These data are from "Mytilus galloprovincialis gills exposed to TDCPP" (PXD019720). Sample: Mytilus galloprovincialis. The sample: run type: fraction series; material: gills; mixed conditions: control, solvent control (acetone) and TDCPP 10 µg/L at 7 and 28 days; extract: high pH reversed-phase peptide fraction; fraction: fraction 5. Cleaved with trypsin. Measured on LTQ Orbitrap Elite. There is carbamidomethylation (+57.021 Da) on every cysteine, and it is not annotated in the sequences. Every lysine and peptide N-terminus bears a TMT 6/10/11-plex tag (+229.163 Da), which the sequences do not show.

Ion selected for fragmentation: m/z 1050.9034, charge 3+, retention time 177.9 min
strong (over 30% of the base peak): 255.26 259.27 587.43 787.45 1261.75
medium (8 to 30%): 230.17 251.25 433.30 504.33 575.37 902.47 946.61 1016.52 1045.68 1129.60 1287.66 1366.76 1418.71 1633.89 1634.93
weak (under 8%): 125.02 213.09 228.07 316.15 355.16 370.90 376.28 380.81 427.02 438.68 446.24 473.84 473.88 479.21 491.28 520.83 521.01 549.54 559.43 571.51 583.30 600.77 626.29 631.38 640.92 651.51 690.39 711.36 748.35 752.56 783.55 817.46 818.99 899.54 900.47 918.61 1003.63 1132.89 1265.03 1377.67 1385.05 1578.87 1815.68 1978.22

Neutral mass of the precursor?
Taking the proton mass 1.00728 off the m/z and then multiplying by 3 gives 3149.688 Da.

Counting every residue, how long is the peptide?
The peptide is 24 residues long.

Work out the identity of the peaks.
376.28 → y1 +K
433.30 → y2 +G
504.33 → y3 +A
575.37 → y4 +A
690.39 → y5 +D
787.45 → y6 +P
902.47 → y7 +D
1016.52 → y8 +N
1129.60 → y9 +L
1287.66 → y11 +SA
1418.71 → y12 +M
587.43 → b1 +K
783.55 → b3 +PV
946.61 → b4 +Y
1045.68 → b5 +V
1261.75 → b7 +TD
631.38 → b7^2
1633.89 → b11
817.46 → b11^2
559.43 → a1
918.61 → a4
213.09 → internal DP
316.15 → internal VTD
355.16 → internal PDAA
479.21 → internal YVTD
230.17 → intact tag

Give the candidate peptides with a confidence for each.
KPVYVTDVTDGVMSALNDPDAAGK [high, 99%]

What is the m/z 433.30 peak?
The ion y2 accounts for m/z 433.30: the last 2 residues (GK), charge 1+.

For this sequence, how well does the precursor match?
Compared with the calculated m/z (1050.9035), the error amounts to -0.1 ppm.

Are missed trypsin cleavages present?
No, none.

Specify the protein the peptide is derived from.
NADH dehydrogenase [ubiquinone] 1 alpha subcomplex subunit 9, mitochondrial (MGAL_10B029615, A0A8B6DFM5), residues 246 to 269 (other genes whose proteins hold it: 1).